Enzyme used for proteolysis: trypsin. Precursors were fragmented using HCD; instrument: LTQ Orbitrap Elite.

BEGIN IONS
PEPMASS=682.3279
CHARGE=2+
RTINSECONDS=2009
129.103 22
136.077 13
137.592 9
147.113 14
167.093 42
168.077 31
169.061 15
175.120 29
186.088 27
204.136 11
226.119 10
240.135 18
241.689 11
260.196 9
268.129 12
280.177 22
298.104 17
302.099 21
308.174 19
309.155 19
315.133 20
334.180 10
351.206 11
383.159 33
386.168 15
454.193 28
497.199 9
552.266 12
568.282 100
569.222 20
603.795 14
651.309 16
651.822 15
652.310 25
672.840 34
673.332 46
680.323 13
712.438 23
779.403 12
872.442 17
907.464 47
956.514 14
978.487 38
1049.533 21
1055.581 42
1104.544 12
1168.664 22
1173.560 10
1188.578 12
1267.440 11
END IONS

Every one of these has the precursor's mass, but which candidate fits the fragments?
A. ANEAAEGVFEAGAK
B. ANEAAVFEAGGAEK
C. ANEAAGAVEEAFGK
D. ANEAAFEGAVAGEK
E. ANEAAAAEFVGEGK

Candidate C.

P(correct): 99%
Assignments: 129.103 [y1-H2O] | 147.113 [y1] | 168.077 [b2-H2O] | 169.061 [b2-NH3] | 186.088 [b2] | 204.136 [y2] | 298.104 [b3-NH3] | 315.133 [b3] | 334.180 [y3-NH3] | 351.206 [y3] | 386.168 [b4] | 497.199 [b6-NH3] | 673.332 [p-H2O++] | 680.323 [y6] | 779.403 [y7] | 907.464 [y9] | 978.487 [y10] | 1049.533 [y11]